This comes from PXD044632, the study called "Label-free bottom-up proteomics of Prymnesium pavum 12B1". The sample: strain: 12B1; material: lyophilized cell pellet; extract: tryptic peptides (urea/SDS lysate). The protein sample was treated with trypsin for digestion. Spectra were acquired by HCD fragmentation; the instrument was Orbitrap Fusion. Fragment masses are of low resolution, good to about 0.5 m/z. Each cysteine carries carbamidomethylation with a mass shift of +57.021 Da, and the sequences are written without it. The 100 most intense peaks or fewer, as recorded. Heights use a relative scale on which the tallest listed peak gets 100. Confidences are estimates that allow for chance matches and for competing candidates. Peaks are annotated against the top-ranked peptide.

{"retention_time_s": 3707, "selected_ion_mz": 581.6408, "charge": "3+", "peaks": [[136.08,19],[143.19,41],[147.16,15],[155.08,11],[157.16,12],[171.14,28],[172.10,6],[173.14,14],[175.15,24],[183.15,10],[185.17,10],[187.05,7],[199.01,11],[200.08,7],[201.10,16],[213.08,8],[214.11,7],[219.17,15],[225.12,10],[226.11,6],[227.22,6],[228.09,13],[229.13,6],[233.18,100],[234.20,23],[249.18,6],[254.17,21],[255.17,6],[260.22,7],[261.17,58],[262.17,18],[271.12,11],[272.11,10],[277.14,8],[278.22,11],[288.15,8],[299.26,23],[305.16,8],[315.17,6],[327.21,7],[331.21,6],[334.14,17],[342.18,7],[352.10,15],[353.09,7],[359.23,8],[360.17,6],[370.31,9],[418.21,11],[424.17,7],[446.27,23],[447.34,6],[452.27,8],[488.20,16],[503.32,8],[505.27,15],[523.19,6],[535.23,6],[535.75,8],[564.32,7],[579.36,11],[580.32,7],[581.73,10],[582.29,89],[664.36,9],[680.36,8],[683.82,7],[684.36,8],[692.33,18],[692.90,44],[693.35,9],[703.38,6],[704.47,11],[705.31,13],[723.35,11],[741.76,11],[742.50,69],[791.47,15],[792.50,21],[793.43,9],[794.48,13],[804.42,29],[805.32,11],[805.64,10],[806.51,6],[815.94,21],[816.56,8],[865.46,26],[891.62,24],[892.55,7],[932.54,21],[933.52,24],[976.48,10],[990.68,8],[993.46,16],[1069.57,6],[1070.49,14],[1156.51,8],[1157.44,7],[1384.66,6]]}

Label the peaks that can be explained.
* 175.15 = y1 +R
* 359.23 = y3 +AL
* 446.27 = y4 +S
* 703.38 = y6 +QE
* 804.42 = y7 +T
* 932.54 = y8 +Q
* 1069.57 = y9 +H
* 535.75 = y9(2+)
* 1156.51 = y10 +S
* 692.33 = y13(2+) +GGL
* 741.76 = y14(2+) +V
* 261.17 = b2 +IF
* 1384.66 = b13
* 157.16 = y1-18
* 233.18 = a2
* 288.15 = y2 or y5(2+)
* 447.34 = y4 M+1
* 805.32 = y7 M+1
* 1157.44 = y10 M+1

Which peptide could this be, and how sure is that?
#1 IFVGGLSHQTQESALR: 99%